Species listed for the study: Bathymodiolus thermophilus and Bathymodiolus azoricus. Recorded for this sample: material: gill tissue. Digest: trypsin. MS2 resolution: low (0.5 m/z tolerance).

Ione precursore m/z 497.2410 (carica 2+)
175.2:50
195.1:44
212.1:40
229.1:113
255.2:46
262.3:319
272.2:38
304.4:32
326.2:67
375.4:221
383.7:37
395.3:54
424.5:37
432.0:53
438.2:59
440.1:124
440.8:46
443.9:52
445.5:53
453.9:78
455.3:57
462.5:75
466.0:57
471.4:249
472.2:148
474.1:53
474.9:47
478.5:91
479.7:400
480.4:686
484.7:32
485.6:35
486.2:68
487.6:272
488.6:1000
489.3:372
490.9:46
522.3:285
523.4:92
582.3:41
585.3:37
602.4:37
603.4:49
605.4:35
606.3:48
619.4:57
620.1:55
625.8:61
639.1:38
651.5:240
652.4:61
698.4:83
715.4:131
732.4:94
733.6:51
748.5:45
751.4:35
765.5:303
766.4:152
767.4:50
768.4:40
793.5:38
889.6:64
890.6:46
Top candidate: NNNEFISR
Confidence: secure, 99%
Calculated mass: 992.4676 Da | Precursor mass error: -0.1 ppm | Intensity explained: 45% | Cleavages seen: 6 of 7 | Precursor neutral mass: 992.467 Da
Peak annotations:
y1: 175.2
y2: 262.3
y3: 375.4
y4: 522.3
y5: 651.5
y6: 765.5
b2: 229.1
b5: 619.4
b6: 732.4
y6-NH3: 748.5
b2-NH3: 212.1
b3-NH3: 326.2
b4-NH3: 455.3
b5-NH3: 602.4
b6-NH3: 715.4
prec-H2O++: 488.6
y4 isotope: 523.4
y5 isotope: 652.4
y6 isotope: 766.4